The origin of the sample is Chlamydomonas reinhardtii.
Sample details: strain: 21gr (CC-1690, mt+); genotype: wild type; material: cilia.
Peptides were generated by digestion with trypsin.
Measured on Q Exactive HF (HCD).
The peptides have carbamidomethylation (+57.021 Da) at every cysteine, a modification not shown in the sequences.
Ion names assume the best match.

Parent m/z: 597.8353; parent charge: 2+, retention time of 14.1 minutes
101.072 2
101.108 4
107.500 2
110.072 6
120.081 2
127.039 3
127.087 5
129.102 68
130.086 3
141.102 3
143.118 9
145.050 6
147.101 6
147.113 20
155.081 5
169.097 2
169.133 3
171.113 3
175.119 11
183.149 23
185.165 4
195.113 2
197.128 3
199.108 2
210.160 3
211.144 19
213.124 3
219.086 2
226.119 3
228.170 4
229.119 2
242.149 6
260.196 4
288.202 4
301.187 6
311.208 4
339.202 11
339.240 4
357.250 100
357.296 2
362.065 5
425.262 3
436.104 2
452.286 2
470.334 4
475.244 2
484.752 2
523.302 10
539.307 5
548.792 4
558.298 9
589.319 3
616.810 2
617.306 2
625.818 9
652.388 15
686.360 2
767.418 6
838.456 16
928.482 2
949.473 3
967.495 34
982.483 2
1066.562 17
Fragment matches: 175.12 -> y1 +R, 288.20 -> y2 +L, 425.26 -> y3 +H, 539.31 -> y4 +N, 652.39 -> y5 +L, 767.42 -> y6 +D, 838.46 -> y7 +A, 967.50 -> y8 +E, 1066.56 -> y9 +V, 228.17 -> b2 +KV, 949.47 -> y8-H2O, 475.24 -> y8-H2O^2, 210.16 -> b2-H2O, 211.14 -> b2-NH3, 339.20 -> b3-H2O, 101.11 -> a1, 589.32 -> parent-NH3^2, 110.07 -> imm H
Assignment: KVEADLNHLR
Conf.: 99%
Elemental formula: C51H87N17O16
Theoretical neutral mass: 1193.6517 Da
Share of listed intensity explained: 31%
Organism: Chlamydomonas reinhardtii
Stretches of unproven order: none